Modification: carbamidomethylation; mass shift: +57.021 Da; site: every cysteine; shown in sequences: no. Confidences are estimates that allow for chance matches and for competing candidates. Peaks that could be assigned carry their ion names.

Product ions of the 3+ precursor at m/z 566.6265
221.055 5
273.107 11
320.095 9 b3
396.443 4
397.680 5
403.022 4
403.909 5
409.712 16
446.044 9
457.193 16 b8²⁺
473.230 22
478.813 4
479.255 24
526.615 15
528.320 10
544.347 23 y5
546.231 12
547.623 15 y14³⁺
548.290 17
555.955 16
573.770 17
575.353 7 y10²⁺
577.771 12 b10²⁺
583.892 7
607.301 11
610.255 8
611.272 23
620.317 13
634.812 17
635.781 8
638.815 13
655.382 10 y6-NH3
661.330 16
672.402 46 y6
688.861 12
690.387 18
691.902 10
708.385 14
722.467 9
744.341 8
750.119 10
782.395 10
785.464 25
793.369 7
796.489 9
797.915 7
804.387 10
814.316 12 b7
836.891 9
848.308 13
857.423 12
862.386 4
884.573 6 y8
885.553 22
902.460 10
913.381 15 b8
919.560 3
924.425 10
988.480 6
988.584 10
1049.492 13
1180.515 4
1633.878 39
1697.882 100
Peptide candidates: {"GM[Oxidation]DNDKHVLQGLINK": "90%"}
Mods: oxidation on M2
Monoisotopic mass: 1696.8567 Da
Matched intensity: 19%
Cleavages seen: 7 of 14

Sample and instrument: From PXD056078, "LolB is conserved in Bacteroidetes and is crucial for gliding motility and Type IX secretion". The sample originates from Flavobacterium johnsoniae. Digest: trypsin. For these measurements the instrument was timsTOF Pro.